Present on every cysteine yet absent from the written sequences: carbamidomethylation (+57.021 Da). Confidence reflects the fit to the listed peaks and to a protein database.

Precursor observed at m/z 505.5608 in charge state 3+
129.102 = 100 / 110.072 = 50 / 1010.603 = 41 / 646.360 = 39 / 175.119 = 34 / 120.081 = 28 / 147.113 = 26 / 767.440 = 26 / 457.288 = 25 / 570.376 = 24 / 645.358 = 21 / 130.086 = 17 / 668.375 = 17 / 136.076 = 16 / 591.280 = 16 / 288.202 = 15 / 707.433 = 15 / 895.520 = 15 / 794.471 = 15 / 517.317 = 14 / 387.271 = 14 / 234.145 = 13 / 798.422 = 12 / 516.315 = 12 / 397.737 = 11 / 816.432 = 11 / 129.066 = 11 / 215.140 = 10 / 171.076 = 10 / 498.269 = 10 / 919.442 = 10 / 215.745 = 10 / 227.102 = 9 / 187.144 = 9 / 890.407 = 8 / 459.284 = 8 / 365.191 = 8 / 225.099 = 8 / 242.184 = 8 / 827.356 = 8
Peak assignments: y1 +K (147.113) | y2 +S (234.145) | y3 +M (365.191) | y5 +PE (591.280) | y8 +ANN (890.407) | y1-H2O (129.102) | y1-NH3 (130.086) | Imm-H (110.072) | Imm-F (120.081)
Proposed peptide: PGGEFHANNPEMSK [high]
Mods: none
Matched intensity: 35%
Cleavages seen: 5 of 13
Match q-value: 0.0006
Protein match: glutamate synthase (ferredoxin) (LOC100827937, I1GRK9)
Species: Brachypodium distachyon
Neutral mass: 1513.661 Da
Stretches of unproven order: P1-H6, A7-N9, P10-E11

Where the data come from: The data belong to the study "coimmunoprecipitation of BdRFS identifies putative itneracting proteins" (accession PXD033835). Derived from Brachypodium distachyon. The proteins had been digested by trypsin. Mass spectrometer used: Q Exactive HF. Charge deconvolution was applied to those fragments whose charge was readable.